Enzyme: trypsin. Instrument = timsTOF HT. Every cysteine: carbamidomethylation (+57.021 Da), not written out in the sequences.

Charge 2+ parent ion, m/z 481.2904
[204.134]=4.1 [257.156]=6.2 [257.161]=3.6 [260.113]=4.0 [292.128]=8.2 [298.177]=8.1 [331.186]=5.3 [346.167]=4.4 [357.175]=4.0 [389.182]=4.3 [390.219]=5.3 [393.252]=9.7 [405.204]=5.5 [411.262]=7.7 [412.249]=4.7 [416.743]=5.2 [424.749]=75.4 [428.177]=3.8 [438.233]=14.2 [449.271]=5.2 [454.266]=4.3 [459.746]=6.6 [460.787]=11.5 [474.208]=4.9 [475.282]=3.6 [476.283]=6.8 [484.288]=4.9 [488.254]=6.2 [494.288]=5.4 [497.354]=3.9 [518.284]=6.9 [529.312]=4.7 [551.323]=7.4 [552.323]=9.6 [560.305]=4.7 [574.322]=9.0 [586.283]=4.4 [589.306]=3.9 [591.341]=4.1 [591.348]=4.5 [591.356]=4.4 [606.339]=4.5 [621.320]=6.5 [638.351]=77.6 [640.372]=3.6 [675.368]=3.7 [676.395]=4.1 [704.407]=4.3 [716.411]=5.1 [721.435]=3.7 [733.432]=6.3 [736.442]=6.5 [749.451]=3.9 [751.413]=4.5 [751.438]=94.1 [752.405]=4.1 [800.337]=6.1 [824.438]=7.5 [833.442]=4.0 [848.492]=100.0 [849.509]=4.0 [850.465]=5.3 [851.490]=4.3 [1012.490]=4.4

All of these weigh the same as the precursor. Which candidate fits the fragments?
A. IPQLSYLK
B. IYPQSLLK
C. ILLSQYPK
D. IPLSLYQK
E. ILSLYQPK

The answer is IPLSLYQK, option D.

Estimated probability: 0.99
Fragment annotation:
- y2-H2O, 257.161
- internal PLS, 298.177
- b4-H2O, 393.252
- b4, 411.262
- y7++, 424.749
- y3, 438.233
- y4, 551.323
- internal PLSLY, 574.322
- y5, 638.351
- y6-H2O, 733.432
- y6, 751.438
- y7, 848.492